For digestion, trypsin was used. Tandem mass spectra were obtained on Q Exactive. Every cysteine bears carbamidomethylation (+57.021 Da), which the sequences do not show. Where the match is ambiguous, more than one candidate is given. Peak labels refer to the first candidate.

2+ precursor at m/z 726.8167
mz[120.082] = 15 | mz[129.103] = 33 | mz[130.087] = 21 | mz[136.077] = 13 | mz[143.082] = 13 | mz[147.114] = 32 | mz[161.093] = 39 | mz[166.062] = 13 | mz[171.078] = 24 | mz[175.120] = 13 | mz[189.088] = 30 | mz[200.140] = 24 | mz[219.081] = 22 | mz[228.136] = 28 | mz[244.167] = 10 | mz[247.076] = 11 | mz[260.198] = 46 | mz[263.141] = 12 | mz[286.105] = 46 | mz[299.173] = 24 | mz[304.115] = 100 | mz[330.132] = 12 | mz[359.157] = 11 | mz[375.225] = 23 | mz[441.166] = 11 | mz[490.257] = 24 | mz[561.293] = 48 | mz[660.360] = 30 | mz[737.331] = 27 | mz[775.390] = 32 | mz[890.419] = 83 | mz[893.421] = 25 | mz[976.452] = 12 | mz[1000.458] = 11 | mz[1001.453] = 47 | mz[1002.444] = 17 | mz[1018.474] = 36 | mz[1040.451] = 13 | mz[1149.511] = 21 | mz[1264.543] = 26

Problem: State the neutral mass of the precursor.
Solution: That works out to 1451.619 Da: (m/z − 1.00728) × 2.

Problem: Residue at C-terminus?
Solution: Lysine [K].

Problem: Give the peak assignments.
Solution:
- y1 +K, 147.114
- y2 +I, 260.198
- y3 +D, 375.225
- y4 +D, 490.257
- y5 +A, 561.293
- y6 +V, 660.360
- y7 +D, 775.390
- y8 +D, 890.419
- y9 +Q, 1018.474
- y10 +M, 1149.511
- y11 +D, 1264.543
- b2 +TS, 189.088
- b3 +D, 304.115
- y1-H2O, 129.103
- y1-NH3, 130.087
- y9-H2O, 1000.458
- y9-NH3, 1001.453
- b2-H2O, 171.078
- b3-H2O, 286.105
- a2, 161.093
- int. DM-CO, 219.081
- int. DM, 247.076
- int. DDV, 330.132

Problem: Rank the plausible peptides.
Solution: TSDMQDDVADDIK [firm, 99%]

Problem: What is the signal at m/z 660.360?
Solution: The ion y6 gives the peak at m/z 660.360; it corresponds to the last 6 residues (VADDIK), charge 1+.